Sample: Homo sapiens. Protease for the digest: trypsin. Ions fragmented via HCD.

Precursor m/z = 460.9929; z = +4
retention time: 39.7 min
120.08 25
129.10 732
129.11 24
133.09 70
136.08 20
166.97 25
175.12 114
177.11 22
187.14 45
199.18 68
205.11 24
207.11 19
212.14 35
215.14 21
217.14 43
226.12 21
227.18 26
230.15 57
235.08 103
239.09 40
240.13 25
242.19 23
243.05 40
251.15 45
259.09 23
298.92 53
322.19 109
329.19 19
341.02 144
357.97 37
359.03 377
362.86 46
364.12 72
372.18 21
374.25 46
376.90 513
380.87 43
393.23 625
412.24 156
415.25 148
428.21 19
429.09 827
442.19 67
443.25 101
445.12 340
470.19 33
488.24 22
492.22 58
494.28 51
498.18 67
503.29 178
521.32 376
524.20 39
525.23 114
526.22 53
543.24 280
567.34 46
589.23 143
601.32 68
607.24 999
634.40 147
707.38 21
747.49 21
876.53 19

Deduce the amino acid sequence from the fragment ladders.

Converting the precursor at m/z 460.9929 (4+) to neutral mass gives 1839.942 Da.

y fragments, read from the C-terminus, starting with one water and one proton (19.018):
y1 175.12: +156.10 = R
y2 322.19: +147.07 = F
y3 393.23: +71.04 = A
y4 521.32: +128.09 = K
y5 634.40: +113.08 = L/I
y6 747.49: +113.09 = L/I
y7 876.53: +129.04 = E
Taking the last y ion from MH+ leaves 964.42 = an open gap

We read the b series from the N-terminus, starting from a proton (1.007):
b2 235.08: +234.07 = tentatively M(+15.99) + S, order unknown
b3 364.12: +129.04 = E
b4 492.22: +128.10 = K
b5 607.24: +115.02 = D

From b 607.24, y 876.53 and the neutral mass: 358.19 = an open gap

From these steps alone: [234.07 Da]EKD[358.19 Da]ELLKAFR. Each L may be isoleucine.

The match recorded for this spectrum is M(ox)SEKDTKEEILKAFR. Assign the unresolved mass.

- M(ox)S: calculated 234.067, observed 234.07
- TKE: calculated 358.185, observed 358.19
Calculated mass 1839.940 Da; observed 1839.942 Da.

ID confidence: 99%
Ion assignments: 120.08 = F immonium, 129.11 = R immonium, 175.12 = y1, 199.18 = internal IL-28, 212.14 = y5(3+), 227.18 = internal IL, 230.15 = internal TK, 235.08 = b2, 242.19 = internal LK, 259.09 = internal EE, 322.19 = y2, 364.12 = b3, 372.18 = internal EEI, 374.25 = y6(2+), 393.23 = y3, 412.24 = y10(3+), 428.21 = b4-64, 488.24 = internal TKEE, 492.22 = b4, 494.28 = y8-18(2+), 503.29 = y8(2+), 521.32 = y4, 543.24 = b5-64, 567.34 = y9(2+), 589.23 = b5-18, 607.24 = b5, 634.40 = y5, 747.49 = y6, 876.53 = y7